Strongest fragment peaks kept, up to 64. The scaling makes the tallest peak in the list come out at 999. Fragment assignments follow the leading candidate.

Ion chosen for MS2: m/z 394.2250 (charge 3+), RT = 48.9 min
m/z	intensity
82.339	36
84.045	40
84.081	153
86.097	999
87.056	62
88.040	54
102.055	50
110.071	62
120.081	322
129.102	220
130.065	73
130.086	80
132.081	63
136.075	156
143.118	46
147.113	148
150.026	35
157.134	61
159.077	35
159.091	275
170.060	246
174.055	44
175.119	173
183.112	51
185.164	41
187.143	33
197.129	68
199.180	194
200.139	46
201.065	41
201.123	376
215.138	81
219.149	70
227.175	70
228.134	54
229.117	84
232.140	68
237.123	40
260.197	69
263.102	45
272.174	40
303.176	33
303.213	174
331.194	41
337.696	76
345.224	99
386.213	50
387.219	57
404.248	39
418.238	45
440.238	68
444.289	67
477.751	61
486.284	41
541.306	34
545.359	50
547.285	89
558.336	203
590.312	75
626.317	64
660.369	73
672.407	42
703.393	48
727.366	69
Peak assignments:
m/z 175.119: y_1
m/z 303.176: y_2
m/z 440.238: y_3
m/z 626.317: y_4
m/z 727.366: y_5
m/z 477.751: y_8 2+
m/z 227.175: b_2
m/z 199.180: a_2
m/z 228.134: int(LGG)
m/z 84.045: imm(Q-NH3)
m/z 86.097: imm(L/I)
m/z 110.071: imm(H)
m/z 159.091: imm(W)
Best match: LLGGLTWHQR, 99%
Molecular formula: C54H85N17O13
Bond coverage: 6 of 9
Source protein: Nucleoporin Nup37 (100122854, A0A7M7GGB0)
Position in protein: 293-302
Protein's organism: Nasonia vitripennis
Precursor neutral mass: 1179.653 Da
Residues whose order the peaks leave open: G3-L5

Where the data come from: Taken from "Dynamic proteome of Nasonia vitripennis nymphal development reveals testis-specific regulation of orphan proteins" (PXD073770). The sample derives from Nasonia vitripennis. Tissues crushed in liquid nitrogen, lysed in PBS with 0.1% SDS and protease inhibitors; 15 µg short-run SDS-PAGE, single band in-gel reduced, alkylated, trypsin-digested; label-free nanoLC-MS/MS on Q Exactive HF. Proteins were proteolysed with trypsin. Spectra were acquired on Q Exactive HF.